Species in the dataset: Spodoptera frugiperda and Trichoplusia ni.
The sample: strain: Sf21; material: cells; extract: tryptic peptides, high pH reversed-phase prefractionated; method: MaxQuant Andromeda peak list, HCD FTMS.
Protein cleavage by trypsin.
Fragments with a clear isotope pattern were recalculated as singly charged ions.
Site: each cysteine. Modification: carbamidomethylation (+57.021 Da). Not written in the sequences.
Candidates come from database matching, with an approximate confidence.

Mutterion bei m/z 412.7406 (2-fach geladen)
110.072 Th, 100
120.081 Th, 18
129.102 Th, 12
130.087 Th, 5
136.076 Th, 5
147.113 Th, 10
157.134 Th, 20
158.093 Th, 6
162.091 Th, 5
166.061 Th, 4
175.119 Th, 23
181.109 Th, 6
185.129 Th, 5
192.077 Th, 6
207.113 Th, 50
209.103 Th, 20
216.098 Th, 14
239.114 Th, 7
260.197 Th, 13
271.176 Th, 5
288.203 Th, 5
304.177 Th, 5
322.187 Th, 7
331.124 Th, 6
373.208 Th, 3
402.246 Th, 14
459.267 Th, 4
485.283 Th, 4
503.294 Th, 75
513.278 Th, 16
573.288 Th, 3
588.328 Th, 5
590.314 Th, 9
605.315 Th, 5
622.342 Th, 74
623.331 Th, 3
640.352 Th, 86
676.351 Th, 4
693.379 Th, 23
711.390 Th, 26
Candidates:
* LAHTNLR [0.98]
Molecular formula: C35H61N13O10 | Monoisotopic mass: 823.4664 Da | Share of listed intensity explained: 74% | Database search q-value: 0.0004 | Observed mass: 823.467 Da | Specificity: one end was not made by the enzyme | Stretches of unproven order: none
Ions assigned: 175.12 = y1, 288.20 = y2, 402.25 = y3, 503.29 = y4, 640.35 = y5, 711.39 = y6, 185.13 = b2, 322.19 = b3, 158.09 = y1-NH3, 271.18 = y2-NH3, 485.28 = y4-H2O, 622.34 = y5-H2O, 623.33 = y5-NH3, 693.38 = y6-H2O, 304.18 = b3-H2O, 157.13 = a2, 181.11 = AH-CO internal, 209.10 = AH internal, 216.10 = TN internal, 239.11 = HT internal, 110.07 = imm(H)